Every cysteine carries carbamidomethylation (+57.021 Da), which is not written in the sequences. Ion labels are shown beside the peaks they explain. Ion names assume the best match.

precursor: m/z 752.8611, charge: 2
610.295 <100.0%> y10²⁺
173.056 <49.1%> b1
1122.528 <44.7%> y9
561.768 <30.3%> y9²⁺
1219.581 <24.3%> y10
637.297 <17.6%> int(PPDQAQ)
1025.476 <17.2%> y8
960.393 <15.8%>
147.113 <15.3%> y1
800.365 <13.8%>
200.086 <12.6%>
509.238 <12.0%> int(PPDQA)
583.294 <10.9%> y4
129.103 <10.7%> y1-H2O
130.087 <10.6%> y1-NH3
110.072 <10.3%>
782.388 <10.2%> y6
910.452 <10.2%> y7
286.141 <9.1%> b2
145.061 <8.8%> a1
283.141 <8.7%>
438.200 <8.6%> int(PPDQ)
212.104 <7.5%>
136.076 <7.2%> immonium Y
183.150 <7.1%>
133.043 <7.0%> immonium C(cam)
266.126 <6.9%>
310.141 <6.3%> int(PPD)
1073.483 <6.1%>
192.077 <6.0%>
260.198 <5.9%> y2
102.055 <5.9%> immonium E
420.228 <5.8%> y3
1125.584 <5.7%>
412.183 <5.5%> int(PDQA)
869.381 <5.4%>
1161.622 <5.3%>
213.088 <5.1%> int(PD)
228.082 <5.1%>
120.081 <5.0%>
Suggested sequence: (carb)-ELPPDQAQYCIK 99%
Mods: carbamylation on the N-terminus
Calculated monoisotopic mass: 1503.7028 Da
Backbone bonds with an ion: 10 of 11
Protein: Alpha-actinin-2 (ACTN2, P35609)
Measured neutral mass: 1503.708 Da

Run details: Species of origin: Homo sapiens. The sample: clinical group: histologically normal; time: adult; material: heart; extract: basic reversed-phase peptide fractionation; method: basic reversed-phase fractionation, LTQ Orbitrap Velos; fraction: 26. The protease used was trypsin. Fragmentation | HCD.